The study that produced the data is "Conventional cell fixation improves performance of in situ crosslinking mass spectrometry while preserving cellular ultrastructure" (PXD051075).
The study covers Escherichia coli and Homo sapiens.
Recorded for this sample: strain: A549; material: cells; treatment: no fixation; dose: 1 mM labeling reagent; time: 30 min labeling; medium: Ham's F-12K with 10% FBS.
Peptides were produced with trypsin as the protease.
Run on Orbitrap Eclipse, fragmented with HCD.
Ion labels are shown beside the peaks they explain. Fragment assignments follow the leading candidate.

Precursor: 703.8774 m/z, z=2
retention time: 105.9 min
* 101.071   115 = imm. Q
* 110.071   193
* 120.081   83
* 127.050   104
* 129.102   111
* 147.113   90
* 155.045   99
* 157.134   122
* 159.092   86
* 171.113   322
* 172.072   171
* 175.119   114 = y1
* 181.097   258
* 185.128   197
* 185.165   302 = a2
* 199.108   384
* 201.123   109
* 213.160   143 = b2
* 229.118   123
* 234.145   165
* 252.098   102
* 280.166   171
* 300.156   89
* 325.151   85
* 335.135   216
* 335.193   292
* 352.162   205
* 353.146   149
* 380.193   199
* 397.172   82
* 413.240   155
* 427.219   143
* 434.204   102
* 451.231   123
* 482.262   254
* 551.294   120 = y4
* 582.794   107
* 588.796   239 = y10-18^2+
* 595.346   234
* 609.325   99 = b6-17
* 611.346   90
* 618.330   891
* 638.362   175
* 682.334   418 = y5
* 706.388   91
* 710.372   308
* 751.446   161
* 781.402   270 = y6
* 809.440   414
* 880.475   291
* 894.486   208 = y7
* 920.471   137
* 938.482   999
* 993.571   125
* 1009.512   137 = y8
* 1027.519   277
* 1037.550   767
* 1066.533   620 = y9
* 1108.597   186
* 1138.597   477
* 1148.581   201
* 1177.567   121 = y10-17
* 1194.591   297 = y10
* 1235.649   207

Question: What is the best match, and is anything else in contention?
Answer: VLQGDLVMNVYR (prob. 99%)
Further peaks fit a co-eluting peptide: GNPTVEVDLFTSK [z=2] - y1 147.113, b2 172.072, y2 234.145, y3 335.193, y4 482.262, y5 595.346, y6 710.372, y7 809.440, y8 938.482, y9 1037.550, y10 1138.597, y11 1235.649